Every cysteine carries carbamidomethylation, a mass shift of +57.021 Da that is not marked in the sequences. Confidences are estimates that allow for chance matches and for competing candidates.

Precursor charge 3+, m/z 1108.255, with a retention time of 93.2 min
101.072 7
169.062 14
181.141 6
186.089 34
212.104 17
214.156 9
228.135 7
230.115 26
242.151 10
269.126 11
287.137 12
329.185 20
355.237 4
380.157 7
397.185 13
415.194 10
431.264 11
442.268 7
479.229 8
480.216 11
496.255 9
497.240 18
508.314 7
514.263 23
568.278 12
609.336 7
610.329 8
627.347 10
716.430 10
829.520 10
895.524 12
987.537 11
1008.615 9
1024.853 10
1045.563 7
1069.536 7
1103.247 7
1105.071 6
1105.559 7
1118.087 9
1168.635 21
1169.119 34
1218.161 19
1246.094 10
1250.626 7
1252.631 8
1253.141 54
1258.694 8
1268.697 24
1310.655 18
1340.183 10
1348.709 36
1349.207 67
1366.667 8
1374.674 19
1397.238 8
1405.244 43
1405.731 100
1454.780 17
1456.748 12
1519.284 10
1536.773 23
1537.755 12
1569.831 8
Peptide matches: {"GQTQVLCTVTFDSLESGIKSDQVITAINGIK": 0.90}
PTMs: only the fixed ones; Formula: C143H240N38O50S; Monoisotopic mass: 3321.7126 Da; Share of listed intensity explained: 48%; Bond coverage: 13 of 30; Organism: Homo sapiens
Peak identities:
101.072 7 Q immonium
169.062 14 b2-17
181.141 6 unknown
186.089 34 b2
212.104 17 unknown
214.156 9 unknown
228.135 7 unknown
230.115 26 unknown
242.151 10 unknown
269.126 11 b3-18
287.137 12 b3
329.185 20 TQV internal
355.237 4 unknown
380.157 7 unknown
397.185 13 b4-18
415.194 10 b4
431.264 11 y4
442.268 7 TQVL internal
479.229 8 unknown
480.216 11 unknown
496.255 9 b5-18
497.240 18 b5-17
508.314 7 unknown
514.263 23 b5
568.278 12 unknown
609.336 7 b6-18
610.329 8 b6-17
627.347 10 b6
716.430 10 y7
829.520 10 y8
895.524 12 unknown
987.537 11 unknown
1008.615 9 unknown
1024.853 10 unknown
1045.563 7 unknown
1069.536 7 unknown
1103.247 7 unknown
1105.071 6 unknown
1105.559 7 unknown
1118.087 9 y21^2
1168.635 21 y22^2
1169.119 34 unknown
1218.161 19 y23^2
1246.094 10 unknown
1250.626 7 unknown
1252.631 8 unknown
1253.141 54 unknown
1258.694 8 y12
1268.697 24 y24^2
1310.655 18 unknown
1340.183 10 y25-17^2
1348.709 36 y25^2
1349.207 67 y25^2 isotope
1366.667 8 unknown
1374.674 19 unknown
1397.238 8 unknown
1405.244 43 y26^2
1405.731 100 unknown
1454.780 17 y27^2
1456.748 12 unknown
1519.284 10 unknown
1536.773 23 unknown
1537.755 12 unknown
1569.831 8 unknown

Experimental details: The sample material stems from Homo sapiens. The enzyme used for digestion was trypsin. Fragmentation technique: HCD.